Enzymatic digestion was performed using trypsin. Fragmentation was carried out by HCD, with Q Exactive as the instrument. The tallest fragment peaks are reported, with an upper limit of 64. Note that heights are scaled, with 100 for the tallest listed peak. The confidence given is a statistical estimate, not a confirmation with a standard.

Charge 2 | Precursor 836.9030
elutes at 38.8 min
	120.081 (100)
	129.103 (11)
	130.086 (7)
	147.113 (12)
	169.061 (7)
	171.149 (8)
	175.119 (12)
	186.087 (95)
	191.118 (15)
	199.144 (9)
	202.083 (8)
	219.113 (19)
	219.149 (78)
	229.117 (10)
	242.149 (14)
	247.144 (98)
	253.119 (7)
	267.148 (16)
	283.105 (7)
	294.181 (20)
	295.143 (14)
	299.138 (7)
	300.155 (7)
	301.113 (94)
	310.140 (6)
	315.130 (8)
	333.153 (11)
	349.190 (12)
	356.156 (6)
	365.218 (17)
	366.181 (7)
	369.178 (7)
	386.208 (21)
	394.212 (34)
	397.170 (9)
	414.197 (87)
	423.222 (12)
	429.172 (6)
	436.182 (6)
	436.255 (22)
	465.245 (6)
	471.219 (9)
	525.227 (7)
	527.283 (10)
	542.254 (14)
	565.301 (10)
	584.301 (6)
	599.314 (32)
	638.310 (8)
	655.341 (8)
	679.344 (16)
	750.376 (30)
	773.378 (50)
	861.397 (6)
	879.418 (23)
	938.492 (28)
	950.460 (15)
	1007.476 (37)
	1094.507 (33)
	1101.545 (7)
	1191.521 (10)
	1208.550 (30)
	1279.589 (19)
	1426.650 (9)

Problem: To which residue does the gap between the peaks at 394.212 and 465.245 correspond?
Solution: It works out to 71.033, which fits alanine (A) (residue mass 71.037).

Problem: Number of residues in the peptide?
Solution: Residue count: 16.

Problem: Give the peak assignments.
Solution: 120.081 -> Imm-F | 129.103 -> y1-H2O | 130.086 -> y1-NH3 | 147.113 -> y1 | 186.087 -> internal AN | 191.118 -> internal FA-CO | 202.083 -> internal NS | 219.113 -> internal FA | 219.149 -> a2 | 247.144 -> b2 | 267.148 -> internal FF-CO | 294.181 -> y2 | 295.143 -> internal FF | 315.130 -> internal EAN | 333.153 -> internal FAN | 365.218 -> y3 | 366.181 -> internal FFA | 394.212 -> b3 | 436.255 -> y4 | 465.245 -> b4 | 565.301 -> y5 | 679.344 -> y6 | 750.376 -> y7 | 879.418 -> y8 | 950.460 -> y9 | 1007.476 -> y10 | 1094.507 -> y11 | 1191.521 -> y12-NH3 | 1208.550 -> y12 | 1279.589 -> y13 | 1426.650 -> y14

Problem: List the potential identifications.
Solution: VFFANSGAEANEAAFK
Confidence: almost certain, 99%

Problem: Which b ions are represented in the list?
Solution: b2, b3 and b4.